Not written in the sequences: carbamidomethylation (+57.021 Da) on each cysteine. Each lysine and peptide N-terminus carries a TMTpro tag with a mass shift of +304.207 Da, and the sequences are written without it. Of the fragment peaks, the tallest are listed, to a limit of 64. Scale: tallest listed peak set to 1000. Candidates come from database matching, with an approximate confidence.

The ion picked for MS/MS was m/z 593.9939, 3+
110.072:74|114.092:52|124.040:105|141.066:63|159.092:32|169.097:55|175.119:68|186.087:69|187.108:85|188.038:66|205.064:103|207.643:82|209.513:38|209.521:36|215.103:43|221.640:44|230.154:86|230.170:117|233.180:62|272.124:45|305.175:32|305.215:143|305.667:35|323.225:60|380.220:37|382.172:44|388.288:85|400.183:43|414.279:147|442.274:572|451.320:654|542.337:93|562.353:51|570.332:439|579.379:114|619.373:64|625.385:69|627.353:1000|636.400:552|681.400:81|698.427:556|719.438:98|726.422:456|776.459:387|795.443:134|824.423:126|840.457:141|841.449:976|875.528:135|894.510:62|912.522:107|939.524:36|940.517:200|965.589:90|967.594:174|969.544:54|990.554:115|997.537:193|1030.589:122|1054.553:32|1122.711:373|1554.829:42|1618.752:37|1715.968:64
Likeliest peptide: HPSQSVTCQK, probability 45%; alternatively HPSQSTVCQK, probability 30%; alternatively other, probability 25%
Measured neutral mass: 1778.960 Da
Assigned peaks (top candidate):
y_1+ +K	451.32
y_2+ +Q	579.38
y_4+ +TC	840.46
y_5+ +V	939.52
b_1+ +H	442.27
b_1++	221.64
b_5+	841.45
b_6+ +V	940.52
y_2-NH3+	562.35
b_5-NH3+	824.42
a_1+	414.28
a_6+	912.52
internal-PSQS	400.18
imm. H	110.07
whole tag	305.22

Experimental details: Sample: Python bivittatus. Recorded for this sample: material: heart ventricle tissue; mixed: pooled feeding timepoints (TMT multiplex). Enzyme: trypsin. Measured on Q Exactive HF-X. Where isotope peaks gave a fragment's charge, it was converted to its singly charged m/z.